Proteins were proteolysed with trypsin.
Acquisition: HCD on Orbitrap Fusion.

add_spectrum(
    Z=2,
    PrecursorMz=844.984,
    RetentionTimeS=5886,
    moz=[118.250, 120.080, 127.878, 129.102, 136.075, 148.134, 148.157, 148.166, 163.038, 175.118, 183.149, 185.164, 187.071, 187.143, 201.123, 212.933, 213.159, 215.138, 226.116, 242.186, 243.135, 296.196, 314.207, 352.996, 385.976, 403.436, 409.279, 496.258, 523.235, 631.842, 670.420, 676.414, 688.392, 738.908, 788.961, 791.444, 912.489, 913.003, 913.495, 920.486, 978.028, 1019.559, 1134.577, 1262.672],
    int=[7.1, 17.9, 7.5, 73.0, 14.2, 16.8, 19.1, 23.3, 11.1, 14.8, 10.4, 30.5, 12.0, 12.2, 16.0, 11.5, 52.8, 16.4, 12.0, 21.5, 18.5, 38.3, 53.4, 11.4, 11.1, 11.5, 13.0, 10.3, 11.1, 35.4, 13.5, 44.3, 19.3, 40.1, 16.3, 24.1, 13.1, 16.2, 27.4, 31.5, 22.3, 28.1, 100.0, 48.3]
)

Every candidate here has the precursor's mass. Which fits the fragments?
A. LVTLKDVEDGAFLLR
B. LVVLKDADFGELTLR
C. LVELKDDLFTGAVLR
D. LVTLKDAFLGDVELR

Final answer: A, LVTLKDVEDGAFLLR.

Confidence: very high
Fragment annotation:
- immonium F, 120.08
- y1, 175.12
- a2, 185.16
- TL-CO internal, 187.14
- VT internal, 201.12
- b2, 213.16
- TL internal, 215.14
- LK internal, 242.19
- b3-H2O, 296.20
- b3, 314.21
- b4-H2O, 409.28
- y11^2+, 631.84
- b6, 670.42
- y6, 676.41
- y12^2+, 688.39
- y13^2+, 738.91
- y7, 791.44
- y8, 920.49
- y9, 1019.56
- y10, 1134.58
- y11, 1262.67